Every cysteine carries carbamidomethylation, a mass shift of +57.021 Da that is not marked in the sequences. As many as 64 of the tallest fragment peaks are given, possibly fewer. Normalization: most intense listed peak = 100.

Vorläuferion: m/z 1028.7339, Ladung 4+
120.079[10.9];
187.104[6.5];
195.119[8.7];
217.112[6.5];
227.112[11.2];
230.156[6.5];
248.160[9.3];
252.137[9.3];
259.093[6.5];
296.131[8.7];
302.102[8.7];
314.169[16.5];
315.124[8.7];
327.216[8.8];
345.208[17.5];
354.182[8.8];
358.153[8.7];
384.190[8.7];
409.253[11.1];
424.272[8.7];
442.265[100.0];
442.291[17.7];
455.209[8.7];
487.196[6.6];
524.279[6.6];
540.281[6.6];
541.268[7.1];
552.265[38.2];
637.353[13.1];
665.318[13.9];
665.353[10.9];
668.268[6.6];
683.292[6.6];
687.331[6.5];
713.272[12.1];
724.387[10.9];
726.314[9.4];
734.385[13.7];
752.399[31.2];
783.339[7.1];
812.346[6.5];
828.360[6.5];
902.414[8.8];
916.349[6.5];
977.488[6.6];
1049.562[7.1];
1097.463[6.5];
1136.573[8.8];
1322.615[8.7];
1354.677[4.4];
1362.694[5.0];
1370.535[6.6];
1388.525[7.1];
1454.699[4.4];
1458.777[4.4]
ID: GQEEGGGWDVEEDLELPPELDISPGAAGGAEDGFFVPPTK
Probability correct: 60%
Peak labels: 442.265 y4+; 552.265 int(PPELD); 345.208 y3+; 120.079 immonium F; 665.353 int(PPELDI); 248.160 y2+; 1136.573 y10+; 315.124 b3+; 358.153 int(GGGW); 1388.525 b13+; 1370.535 b13-H2O+; 916.349 b9+; 1362.694 y27++

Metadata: Sample: Homo sapiens. Sample details: material: induced pluripotent stem cells; strain: 32R1-P32. The proteins were cleaved with trypsin. Instrument used: TripleTOF 5600.